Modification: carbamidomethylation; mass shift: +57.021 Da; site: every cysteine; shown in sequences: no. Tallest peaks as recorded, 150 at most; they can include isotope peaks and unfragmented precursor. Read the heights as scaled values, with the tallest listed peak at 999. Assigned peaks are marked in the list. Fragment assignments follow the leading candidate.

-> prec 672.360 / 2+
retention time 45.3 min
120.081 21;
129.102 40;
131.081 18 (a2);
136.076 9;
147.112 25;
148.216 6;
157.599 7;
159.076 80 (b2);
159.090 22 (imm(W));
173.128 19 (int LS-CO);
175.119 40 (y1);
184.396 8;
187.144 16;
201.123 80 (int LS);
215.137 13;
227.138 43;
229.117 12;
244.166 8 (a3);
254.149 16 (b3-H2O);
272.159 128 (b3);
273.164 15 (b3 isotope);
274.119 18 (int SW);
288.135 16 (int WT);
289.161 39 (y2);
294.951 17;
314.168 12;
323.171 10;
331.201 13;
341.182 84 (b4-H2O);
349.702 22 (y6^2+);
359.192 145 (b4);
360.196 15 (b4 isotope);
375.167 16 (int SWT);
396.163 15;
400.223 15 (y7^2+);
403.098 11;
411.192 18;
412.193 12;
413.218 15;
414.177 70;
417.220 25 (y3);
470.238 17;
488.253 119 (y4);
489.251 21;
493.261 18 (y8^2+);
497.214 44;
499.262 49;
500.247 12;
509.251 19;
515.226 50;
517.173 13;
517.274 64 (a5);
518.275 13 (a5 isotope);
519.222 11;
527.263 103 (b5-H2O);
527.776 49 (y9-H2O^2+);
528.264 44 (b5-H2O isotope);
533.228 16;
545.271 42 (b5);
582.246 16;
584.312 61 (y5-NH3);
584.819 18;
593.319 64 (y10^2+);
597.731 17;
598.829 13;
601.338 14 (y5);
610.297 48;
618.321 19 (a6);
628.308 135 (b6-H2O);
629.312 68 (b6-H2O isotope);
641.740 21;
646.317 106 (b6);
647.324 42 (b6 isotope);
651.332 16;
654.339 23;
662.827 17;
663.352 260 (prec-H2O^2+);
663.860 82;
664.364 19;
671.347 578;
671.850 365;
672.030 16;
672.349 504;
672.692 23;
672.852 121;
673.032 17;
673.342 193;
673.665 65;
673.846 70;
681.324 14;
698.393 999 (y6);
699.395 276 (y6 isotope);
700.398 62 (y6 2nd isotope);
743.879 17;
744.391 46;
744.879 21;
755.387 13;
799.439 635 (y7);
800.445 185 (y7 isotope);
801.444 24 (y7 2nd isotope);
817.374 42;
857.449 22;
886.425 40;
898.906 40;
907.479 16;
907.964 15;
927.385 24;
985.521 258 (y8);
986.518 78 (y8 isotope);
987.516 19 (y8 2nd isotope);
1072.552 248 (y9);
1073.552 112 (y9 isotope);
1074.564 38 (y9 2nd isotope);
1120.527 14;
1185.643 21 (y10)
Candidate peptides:
#1 SALSWTPIAQNR 90%
Modified residues: none; Chemical formula: C59H94N18O18; Calculated mass: 1342.6993 Da; Matched intensity: 61%; Backbone bonds with an ion: 10 of 11

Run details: Species: Homo sapiens. The fragmentation method was HCD.